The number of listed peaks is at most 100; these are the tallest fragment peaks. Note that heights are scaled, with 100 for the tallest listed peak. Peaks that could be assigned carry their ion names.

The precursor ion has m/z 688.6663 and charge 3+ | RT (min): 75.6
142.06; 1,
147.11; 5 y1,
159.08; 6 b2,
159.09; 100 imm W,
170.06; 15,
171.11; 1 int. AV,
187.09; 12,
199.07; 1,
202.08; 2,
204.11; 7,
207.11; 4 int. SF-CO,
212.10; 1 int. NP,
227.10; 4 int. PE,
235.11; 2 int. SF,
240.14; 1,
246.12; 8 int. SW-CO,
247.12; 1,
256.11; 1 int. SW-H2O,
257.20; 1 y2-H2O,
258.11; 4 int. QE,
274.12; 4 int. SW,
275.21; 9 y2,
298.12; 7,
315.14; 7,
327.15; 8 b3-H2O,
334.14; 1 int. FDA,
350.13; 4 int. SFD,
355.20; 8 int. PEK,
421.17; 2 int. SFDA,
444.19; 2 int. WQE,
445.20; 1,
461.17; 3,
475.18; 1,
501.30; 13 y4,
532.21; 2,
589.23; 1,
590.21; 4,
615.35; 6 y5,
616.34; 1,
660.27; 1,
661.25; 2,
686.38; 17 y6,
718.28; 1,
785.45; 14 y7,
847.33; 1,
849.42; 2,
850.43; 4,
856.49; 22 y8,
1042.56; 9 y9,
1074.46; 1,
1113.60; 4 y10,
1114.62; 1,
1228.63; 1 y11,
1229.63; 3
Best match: ASWQESFDAWAVANPEKK [99%]
Formula: C94H134N24O29 | Calculated monoisotopic mass: 2062.9749 Da | Intensity explained: 75% | Observed mass: 2062.977 Da | Stretches of unproven order: A1-S2, W3-F7, P15-E16

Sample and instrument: This sample is of Microbacterium sp. origin. Protease: trypsin. Instrument | Q Exactive HF.